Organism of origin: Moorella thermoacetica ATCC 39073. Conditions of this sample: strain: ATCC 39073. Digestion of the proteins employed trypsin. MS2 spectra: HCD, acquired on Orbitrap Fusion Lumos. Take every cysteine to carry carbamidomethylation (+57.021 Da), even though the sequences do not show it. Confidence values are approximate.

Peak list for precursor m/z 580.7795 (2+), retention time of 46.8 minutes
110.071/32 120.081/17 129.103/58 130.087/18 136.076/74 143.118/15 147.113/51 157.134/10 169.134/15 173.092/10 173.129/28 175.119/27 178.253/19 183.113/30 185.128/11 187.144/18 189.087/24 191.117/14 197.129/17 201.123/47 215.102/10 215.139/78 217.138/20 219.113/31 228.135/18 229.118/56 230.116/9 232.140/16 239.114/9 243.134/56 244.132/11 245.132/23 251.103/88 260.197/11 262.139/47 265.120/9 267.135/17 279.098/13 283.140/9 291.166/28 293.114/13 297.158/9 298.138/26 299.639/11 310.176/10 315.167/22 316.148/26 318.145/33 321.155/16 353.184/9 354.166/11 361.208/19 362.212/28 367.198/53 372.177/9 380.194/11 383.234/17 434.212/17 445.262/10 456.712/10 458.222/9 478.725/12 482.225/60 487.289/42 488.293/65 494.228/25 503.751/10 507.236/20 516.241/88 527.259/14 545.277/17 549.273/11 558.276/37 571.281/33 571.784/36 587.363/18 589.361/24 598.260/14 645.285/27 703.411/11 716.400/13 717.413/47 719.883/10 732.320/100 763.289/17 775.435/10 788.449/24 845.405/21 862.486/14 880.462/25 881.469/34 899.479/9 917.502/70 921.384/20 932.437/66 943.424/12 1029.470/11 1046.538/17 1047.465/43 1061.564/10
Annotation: 732.320 = y6, 136.076 = Imm-Y, 932.437 = y8, 482.225 = y4, 129.103 = y1-H2O, 229.118 = b2, 367.198 = y3, 147.113 = y1, 201.123 = a2, 1047.465 = y9, 645.285 = y5, 316.148 = b3, 298.138 = b3-H2O, 845.405 = y7, 130.087 = y1-NH3, 310.176 = y2
Assignment: LDSISYN[Deamidated]GYK
P(correct): 99%
Chemical formula: C52H77N11O19
Calculated mass: 1159.5397 Da
Bonds covered: 9 of 9
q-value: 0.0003
Order taken from the database: none